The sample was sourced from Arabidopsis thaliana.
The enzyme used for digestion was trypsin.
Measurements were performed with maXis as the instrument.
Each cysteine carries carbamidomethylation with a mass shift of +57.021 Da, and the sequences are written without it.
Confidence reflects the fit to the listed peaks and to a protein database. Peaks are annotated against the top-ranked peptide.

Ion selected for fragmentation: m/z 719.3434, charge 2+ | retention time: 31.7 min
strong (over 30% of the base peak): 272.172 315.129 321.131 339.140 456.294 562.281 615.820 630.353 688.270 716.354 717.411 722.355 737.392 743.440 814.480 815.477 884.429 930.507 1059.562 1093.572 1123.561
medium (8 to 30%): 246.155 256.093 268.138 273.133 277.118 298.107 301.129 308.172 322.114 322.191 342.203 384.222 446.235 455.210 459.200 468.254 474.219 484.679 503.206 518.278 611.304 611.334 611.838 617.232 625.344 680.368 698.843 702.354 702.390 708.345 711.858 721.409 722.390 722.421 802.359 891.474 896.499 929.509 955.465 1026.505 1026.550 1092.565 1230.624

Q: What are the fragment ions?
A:
m/z 298.11: b3-NH3
m/z 315.13: b3
m/z 322.19: y2
m/z 562.28: y11++
m/z 680.37: y6
m/z 737.39: y7
m/z 884.43: y8
m/z 955.47: y9
m/z 1026.51: y10
m/z 1059.56: y11-CH4SO
m/z 1123.56: y11

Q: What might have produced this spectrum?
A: {"NAEPAAM(ox)GGTSIFR": "very high"}

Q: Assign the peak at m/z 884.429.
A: What appears at m/z 884.429 is y8, namely the last 8 residues (MGGTSIFR), charge 1+.

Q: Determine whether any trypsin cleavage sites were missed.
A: No, none.

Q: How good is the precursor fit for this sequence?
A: Expected m/z 719.3432; deviation +0.3 ppm.

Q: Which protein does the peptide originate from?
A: Protein MODIFIER OF SNC1 1 (MOS1, Q9SB63), residues 581 to 594; it is shared, with other genes numbering 4.